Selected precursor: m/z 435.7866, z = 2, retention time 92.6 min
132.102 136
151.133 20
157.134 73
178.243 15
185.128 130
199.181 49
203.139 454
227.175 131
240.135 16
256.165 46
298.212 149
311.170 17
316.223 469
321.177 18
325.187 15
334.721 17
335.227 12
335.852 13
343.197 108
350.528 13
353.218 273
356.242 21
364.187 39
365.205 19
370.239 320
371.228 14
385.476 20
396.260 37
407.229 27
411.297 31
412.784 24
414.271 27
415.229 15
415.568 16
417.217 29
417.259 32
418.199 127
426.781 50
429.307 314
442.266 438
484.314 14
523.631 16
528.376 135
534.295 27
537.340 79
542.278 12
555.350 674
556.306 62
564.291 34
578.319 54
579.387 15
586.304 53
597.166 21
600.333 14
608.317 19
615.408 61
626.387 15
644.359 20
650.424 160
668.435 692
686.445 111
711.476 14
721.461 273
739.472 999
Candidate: ALASVLLAL, confident, 99%
Modified residues: none
Molecular formula: C41H75N9O11
Precursor error: +0.0 ppm
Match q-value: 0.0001
Peak annotations: 132.10 = y1, 203.14 = y2, 316.22 = y3, 429.31 = y4, 528.38 = y5, 615.41 = y6, 686.45 = y7, 185.13 = b2, 256.17 = b3, 343.20 = b4, 442.27 = b5, 555.35 = b6, 668.44 = b7, 739.47 = b8, 298.21 = y3-H2O, 411.30 = y4-H2O, 325.19 = b4-H2O, 537.34 = b6-H2O, 650.42 = b7-H2O, 721.46 = b8-H2O, 157.13 = a2, 414.27 = a5, 711.48 = a8, 426.78 = precursor-H2O(2+), 199.18 = LL-CO internal, 227.18 = LL internal, 371.23 = LASV internal

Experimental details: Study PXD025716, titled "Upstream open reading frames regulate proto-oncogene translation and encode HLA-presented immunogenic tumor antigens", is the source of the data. Sample from Homo sapiens. Sample details: material: CD34-enriched hematopoietic progenitor cells from mobilized blood; clinical group: benign (no hematological malignancy); extract: HLA class I peptides (W6/32 immunoaffinity); method: nano-LC-MS/MS, Orbitrap Fusion Lumos, CID, positive. Was there a digestion step? No, the peptides were measured without protease treatment. Fragmentation = CID.